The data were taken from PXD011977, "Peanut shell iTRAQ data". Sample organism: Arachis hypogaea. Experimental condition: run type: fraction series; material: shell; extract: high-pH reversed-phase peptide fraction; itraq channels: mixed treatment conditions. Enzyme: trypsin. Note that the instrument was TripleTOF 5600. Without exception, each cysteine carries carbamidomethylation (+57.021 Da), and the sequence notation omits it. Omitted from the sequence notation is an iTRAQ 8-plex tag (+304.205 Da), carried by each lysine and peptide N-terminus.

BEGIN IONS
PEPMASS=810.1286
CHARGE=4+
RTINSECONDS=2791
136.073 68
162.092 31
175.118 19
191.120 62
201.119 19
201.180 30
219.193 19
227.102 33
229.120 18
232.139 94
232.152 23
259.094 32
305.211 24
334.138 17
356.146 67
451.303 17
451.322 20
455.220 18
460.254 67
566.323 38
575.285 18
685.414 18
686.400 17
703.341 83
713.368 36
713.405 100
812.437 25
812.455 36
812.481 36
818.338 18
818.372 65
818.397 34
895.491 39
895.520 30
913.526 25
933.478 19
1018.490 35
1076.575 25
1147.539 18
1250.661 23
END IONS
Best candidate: GFGFVTYSSPEEVNSAIESLDGADLN[Deamidated]GR via the M+1 peak (0.45) / GFGFVTYSSPEEVN[Deamidated]SAIESLDGADLN[Deamidated]GR (0.35)
Either deamidation, or the instrument picked a heavier isotope.
Protein match: RRM domain-containing protein (Ahy_A02g005501, A0A445E6X1) | Residues: 226-253 | Taxon: Arachis hypogaea | Observed mass: 3236.485 Da (M+1 peak)
Ion assignments (first sequence): y1 175.118, y2 232.139, y4 460.254, y5 575.285, y7 703.341, y8 818.372, y10 1018.490, y11 1147.539, b3 566.323, b4 713.405, b5 812.455, b6 913.526, b7 1076.575, b9 1250.661, b6-18 895.491, internal EV 229.120, internal EE 259.094, internal PEE 356.146, internal PEEV 455.220, immonium Y 136.073